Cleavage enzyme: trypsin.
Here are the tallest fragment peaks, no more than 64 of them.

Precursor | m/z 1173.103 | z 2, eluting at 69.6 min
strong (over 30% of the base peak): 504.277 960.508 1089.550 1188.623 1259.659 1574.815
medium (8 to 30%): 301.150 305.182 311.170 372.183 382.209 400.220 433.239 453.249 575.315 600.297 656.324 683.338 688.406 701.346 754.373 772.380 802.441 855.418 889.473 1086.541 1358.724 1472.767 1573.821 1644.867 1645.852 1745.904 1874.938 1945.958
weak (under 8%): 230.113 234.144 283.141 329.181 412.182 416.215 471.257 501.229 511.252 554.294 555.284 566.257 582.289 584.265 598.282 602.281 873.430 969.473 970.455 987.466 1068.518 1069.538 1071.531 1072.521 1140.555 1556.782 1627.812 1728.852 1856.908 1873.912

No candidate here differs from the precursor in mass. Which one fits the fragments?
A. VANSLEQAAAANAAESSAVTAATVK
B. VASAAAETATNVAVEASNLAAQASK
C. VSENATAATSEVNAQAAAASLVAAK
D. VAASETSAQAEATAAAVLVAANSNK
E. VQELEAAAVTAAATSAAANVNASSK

Candidate B. Per candidate, the matched b and y ions number 3 for A, 28 for B, 2 for C, 1 for D and 1 for E.

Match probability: 0.99
Ion assignments: 1259.659: y13 | 1089.550: y11 | 1188.623: y12 | 960.508: y10 | 504.277: y5 | 889.473: y9 | 575.315: y6 | 1472.767: y15 | 1086.541: b12 | 1358.724: y14 | 683.338: b8-H2O | 1573.821: y16 | 1745.904: y18 | 1874.938: y19 | 754.373: b9-H2O | 305.182: y3 | 433.239: y4 | 301.150: int. ASAA | 855.418: b10-H2O | 802.441: y8 | 400.220: b5 | 600.297: b7 | 1945.958: y20 | 1644.867: y17 | 701.346: b8 | 688.406: y7 | 311.170: b4-H2O | 382.209: b5-H2O | 772.380: b9 | 453.249: b6-H2O | 582.289: b7-H2O | 987.466: b11 | 471.257: b6 | 969.473: b11-H2O | 1140.555: b13-NH3 | 234.144: y2 | 329.181: b4 | 970.455: b11-NH3 | 230.113: int. ASA | 416.215: y4-NH3 | 1072.521: y11-NH3 | 1556.782: y16-NH3 | 1071.531: y11-H2O | 1627.812: y17-NH3 | 873.430: b10